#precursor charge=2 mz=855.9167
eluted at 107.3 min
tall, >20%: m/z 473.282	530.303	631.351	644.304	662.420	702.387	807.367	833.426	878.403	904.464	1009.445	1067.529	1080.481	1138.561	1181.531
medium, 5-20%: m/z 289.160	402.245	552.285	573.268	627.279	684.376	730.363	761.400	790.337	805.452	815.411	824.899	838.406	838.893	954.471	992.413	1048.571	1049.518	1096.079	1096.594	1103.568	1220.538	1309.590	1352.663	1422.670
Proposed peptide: NMIDVAYAMATGALNR (99%)
Precursor mass error: -2.4 ppm | Measured neutral mass: 1709.819 Da | Residues whose order the peaks leave open: N1-I3, D4-V5, N15-R16
Explained peaks:
y2	289.160
y3	402.245
y4	473.282
y5	530.303
y6	631.351
y7	702.387
y8	833.426
y9	904.464
y10	1067.529
y11	1138.561
y13	1352.663
b5	573.268
b6	644.304
b7	807.367
b8	878.403
b9	1009.445
b10	1080.481
b11	1181.531
b13	1309.590
b14	1422.670
y7-18	684.376
y8-18	815.411
y10-18	1049.518
b6-17	627.279
b7-17	790.337
b9-17	992.413
b12-18	1220.538

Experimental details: enzyme=trypsin. Mass spectrometer: LTQ Orbitrap Velos. Fragmentation method: CID.